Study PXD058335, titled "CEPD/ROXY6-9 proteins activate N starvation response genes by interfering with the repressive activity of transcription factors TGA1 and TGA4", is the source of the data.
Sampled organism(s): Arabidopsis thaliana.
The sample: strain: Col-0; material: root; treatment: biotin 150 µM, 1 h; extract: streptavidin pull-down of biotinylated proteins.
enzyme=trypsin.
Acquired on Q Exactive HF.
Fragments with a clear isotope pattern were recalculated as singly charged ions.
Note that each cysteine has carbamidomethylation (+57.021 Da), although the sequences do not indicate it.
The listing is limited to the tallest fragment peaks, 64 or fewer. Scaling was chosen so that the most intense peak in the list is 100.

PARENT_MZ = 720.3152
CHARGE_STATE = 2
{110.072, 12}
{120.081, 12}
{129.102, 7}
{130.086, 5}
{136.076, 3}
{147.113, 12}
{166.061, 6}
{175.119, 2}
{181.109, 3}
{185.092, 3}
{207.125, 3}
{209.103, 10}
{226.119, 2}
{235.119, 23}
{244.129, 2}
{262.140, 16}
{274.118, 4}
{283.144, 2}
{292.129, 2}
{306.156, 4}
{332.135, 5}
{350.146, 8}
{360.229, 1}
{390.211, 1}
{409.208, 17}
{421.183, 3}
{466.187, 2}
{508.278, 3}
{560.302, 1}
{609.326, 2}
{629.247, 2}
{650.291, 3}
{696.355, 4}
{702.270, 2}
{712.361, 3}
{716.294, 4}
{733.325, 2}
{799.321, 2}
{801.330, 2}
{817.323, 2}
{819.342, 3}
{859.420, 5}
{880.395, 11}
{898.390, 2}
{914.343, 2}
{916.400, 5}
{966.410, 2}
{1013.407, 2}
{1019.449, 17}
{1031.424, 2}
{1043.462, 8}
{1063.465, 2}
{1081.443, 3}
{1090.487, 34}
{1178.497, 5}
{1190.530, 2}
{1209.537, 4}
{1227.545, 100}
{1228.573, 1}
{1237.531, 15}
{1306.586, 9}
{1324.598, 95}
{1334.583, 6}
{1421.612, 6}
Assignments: {"1227.545": "y10", "1324.598": "y11", "1090.487": "y9", "235.119": "internal PH", "1019.449": "y8", "409.208": "y3", "262.140": "y2", "120.081": "imm(F)", "147.113": "y1", "110.072": "imm(H)", "209.103": "internal HA", "1306.586": "y11-H2O", "350.146": "b3", "129.102": "y1-H2O", "130.086": "y1-NH3", "332.135": "b3-H2O", "859.420": "y7", "1178.497": "b10", "1209.537": "y10-H2O", "696.355": "y6", "306.156": "internal PHA", "136.076": "imm(Y)", "181.109": "internal HA-CO", "508.278": "y4", "207.125": "internal PH-CO", "421.183": "b4", "185.092": "a2", "244.129": "y2-H2O", "914.343": "b8-H2O", "609.326": "y5", "629.247": "internal PHACY", "1031.424": "b9", "466.187": "internal PHAC", "1013.407": "b9-H2O"}
Candidates, best first:
- DPHACYSTVFDK (prob. 99%)
Modifications: only the fixed ones | Chemical formula: C63H90N16O21S | Share of listed intensity explained: 80% | Bond coverage: 11 of 11 | Protein match: Albumin (ALB, P02769) | Organism: Bos taurus | Observed mass: 1438.616 Da | Cleavage: one end was not made by the enzyme | Order not fixed by the main ion series: none